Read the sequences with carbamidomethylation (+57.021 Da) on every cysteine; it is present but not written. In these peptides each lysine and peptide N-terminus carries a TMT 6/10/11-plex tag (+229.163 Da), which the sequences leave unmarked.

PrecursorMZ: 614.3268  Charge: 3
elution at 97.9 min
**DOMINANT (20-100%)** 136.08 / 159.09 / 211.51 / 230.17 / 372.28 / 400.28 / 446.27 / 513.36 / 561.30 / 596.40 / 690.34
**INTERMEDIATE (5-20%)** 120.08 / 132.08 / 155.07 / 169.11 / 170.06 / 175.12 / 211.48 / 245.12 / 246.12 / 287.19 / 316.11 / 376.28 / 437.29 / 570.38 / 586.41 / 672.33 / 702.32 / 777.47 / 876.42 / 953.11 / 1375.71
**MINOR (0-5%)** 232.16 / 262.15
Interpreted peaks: 175.12 [y1+ +R], 262.15 [y2+ +S], 446.27 [y4+ +AL], 561.30 [y5+ +D], 690.34 [y6+ +E], 876.42 [y7+ +W], 287.19 [b1+ +G], 400.28 [b2+ +L], 513.36 [b3+ +L], 777.47 [b5+ +TY], 245.12 [y2-NH3+], 672.33 [y6-H2O+], 596.40 [b4-H2O+], 372.28 [a2+], 316.11 [internal-EDA], 136.08 [imm. Y], 159.09 [imm. W], 230.17 [tag ion]
Proposed peptide: GLLTYTSWEDALSR [0.99]
Mods: only the fixed ones
Precursor error: +0.9 ppm
Matched intensity: 71%
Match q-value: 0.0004
Source protein: NADH-ubiquinone oxidoreductase 75 kDa subunit, mitochondrial (Ndufs1, Q91VD9)
Protein positions: 312-325
Protein's organism: Mus musculus
Precursor neutral mass: 1839.959 Da

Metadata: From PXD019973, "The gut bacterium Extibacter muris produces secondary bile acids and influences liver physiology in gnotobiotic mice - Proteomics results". The sample was taken from Mus musculus. Experimental condition: material: liver. Proteolysis was carried out with trypsin. Mass spectrometer: Q Exactive HF.